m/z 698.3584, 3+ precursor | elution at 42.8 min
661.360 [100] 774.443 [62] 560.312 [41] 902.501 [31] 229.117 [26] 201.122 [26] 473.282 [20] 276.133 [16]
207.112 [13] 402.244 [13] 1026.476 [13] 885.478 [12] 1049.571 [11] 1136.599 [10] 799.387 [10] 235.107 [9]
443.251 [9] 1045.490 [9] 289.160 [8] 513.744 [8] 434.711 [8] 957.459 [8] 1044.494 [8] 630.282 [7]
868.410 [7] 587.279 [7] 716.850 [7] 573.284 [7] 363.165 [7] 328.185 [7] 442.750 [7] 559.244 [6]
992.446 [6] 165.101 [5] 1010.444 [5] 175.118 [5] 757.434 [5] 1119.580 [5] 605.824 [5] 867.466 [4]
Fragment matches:
* 175.118 = y(1)+
* 289.160 = y(2)+
* 402.244 = y(3)+
* 473.282 = y(4)+
* 560.312 = y(5)+
* 661.360 = y(6)+
* 774.443 = y(7)+
* 902.501 = y(8)+
* 1049.571 = y(9)+
* 1136.599 = y(10)+
* 229.117 = b(2)+
* 328.185 = b(3)+
* 799.387 = b(7)+
* 957.459 = b(9)+
* 1044.494 = b(10)+
* 716.850 = b(13)++
* 885.478 = y(8)-NH3+
* 442.750 = y(8)-H2O++
* 1119.580 = y(10)-NH3+
* 868.410 = b(8)-H2O+
* 434.711 = b(8)-H2O++
* 1026.476 = b(10)-H2O+
* 513.744 = b(10)-H2O++
* 587.279 = b(11)-H2O++
* 201.122 = a(2)+
* 207.112 = int SF-CO
* 235.107 = int SF
* 276.133 = int FQ
* 363.165 = int SFQ
* 1045.490 = b(10)+ M+1
Putative IDs:
1. DLVKNDNSASFQLTSALNR (almost certain)
PTMs: none
Elemental formula: C88H145N27O32
Monoisotopic mass: 2092.0549 Da
Intensity explained: 90%
Bond coverage: 13 of 18
From protein: UPF0182 protein MSMEG_1959/MSMEI_1915 (MSMEG_1959, A0QTT7)
Taxon: Mycolicibacterium smegmatis

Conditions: Taxonomy: Mycolicibacterium smegmatis. Proteins were subjected to digestion with trypsin. Acquired on Orbitrap Fusion Lumos with HCD.